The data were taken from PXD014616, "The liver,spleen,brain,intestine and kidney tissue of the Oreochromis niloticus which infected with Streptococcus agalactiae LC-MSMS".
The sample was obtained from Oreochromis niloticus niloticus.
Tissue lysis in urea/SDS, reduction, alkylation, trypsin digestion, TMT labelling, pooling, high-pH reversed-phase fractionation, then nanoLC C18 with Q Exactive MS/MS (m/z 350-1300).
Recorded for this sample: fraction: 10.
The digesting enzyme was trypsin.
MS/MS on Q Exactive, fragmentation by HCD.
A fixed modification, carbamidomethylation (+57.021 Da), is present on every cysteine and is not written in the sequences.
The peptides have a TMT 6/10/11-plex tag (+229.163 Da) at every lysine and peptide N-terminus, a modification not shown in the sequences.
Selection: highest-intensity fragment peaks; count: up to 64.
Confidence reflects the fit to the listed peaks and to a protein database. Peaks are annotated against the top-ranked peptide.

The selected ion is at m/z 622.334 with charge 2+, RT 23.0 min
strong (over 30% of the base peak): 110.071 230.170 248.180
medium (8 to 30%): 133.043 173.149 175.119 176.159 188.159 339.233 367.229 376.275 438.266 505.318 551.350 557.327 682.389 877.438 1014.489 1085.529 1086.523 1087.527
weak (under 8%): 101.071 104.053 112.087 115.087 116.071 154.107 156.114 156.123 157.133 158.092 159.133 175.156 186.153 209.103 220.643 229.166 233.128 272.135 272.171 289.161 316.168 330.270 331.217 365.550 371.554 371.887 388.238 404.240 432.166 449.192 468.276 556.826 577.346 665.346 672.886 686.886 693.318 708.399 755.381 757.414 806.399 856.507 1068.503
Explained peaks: y1 = 175.119, y2 = 289.161, y3 = 449.192, y5 = 693.318, y6 = 806.399, y7 = 877.438, b1 = 367.229, b2 = 438.266, b3 = 551.350, b4 = 682.389, y1-NH3 = 158.092, y2-NH3 = 272.135, y3-NH3 = 432.166, a1 = 339.233, internal AIM = 316.168, immonium M = 104.053, immonium H = 110.071, immonium R-NH3 = 112.087, immonium C(cam) = 133.043, intact tag = 230.170
Candidate: HAIMICNR (secure)
PTMs: only the fixed ones
Elemental formula: C49[13C]4H91N16[15N]O13S2
Monoisotopic mass: 1242.6528 Da
Matched intensity: 51%
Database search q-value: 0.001
From protein: Coatomer subunit alpha (COPA, I3KDA2)
Position in protein: 509-516
Protein's organism: Oreochromis niloticus